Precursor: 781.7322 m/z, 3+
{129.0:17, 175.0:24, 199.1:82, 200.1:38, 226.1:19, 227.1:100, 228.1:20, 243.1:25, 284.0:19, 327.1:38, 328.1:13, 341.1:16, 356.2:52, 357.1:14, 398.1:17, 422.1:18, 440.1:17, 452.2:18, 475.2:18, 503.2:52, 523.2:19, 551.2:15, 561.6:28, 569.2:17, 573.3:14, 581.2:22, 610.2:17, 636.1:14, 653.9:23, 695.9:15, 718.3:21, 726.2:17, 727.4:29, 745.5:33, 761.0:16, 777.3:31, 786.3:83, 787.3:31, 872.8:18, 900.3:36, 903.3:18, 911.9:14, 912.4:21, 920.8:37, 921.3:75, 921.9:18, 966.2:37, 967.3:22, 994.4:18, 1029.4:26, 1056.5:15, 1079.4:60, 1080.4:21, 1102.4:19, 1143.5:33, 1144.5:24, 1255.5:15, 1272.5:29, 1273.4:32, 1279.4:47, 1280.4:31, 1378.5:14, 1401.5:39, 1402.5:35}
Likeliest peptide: ILEFPAGTIEENENPADTVKR (confidence 99%)
Formula: C102H163N27O36
Calculated monoisotopic mass: 2342.1754 Da
Explained intensity: 43%
Bond coverage: 10 of 20
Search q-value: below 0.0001
Species: Trichodesmium erythraeum
Measured neutral mass: 2342.175 Da
Fragment matches: 175.0 is y1, 199.1 is a2, 227.1 is b2, 356.2 is b3, 357.1 is b3 isotope, 475.2 is a4, 503.2 is y4 or b4, 786.3 is y7, 787.3 is y7 isotope, 872.8 is y16++, 900.3 is y8, 911.9 is b17-H2O++ or y17-H2O++, 920.8 is y17++ or b17++, 994.4 is y18++, 1029.4 is y9, 1143.5 is y10, 1144.5 is y10 isotope, 1255.5 is y11-NH3, 1272.5 is y11, 1401.5 is y12, 1402.5 is y12 isotope

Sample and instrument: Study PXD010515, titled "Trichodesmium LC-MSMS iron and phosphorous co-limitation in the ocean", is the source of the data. The sample is from Trichodesmium erythraeum IMS101. Experimental condition: strain: IMS101. The peptides come from proteins digested with trypsin. The peptides were measured on Orbitrap Fusion. Fragment tolerance: 0.5 m/z.